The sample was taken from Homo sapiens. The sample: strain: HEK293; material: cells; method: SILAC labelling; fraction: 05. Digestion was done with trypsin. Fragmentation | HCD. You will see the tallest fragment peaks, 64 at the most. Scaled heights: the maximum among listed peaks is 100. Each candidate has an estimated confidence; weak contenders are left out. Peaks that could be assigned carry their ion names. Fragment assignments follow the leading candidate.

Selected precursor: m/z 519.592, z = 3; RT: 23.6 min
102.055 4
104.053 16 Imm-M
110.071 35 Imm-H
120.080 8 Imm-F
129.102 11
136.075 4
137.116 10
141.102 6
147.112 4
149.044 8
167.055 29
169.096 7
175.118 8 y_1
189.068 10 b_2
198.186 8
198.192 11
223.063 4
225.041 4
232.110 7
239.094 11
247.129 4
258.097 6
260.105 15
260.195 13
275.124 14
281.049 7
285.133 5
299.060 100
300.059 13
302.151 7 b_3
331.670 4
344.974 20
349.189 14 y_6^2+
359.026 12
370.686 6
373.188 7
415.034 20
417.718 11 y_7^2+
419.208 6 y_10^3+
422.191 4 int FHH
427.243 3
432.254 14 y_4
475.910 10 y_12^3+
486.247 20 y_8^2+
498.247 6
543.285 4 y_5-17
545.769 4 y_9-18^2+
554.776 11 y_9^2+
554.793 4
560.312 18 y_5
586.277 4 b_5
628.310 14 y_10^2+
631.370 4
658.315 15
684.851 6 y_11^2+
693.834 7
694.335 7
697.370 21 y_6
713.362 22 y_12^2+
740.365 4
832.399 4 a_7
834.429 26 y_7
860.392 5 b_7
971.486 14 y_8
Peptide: MGLFHHHHQGLSR
Confidence in the match: very strong, 99%
Modifications: none
Monoisotopic mass: 1555.7579 Da
Intensity explained: 42%
Bond coverage: 10 of 12
Species: Homo sapiens
Observed mass: 1555.754 Da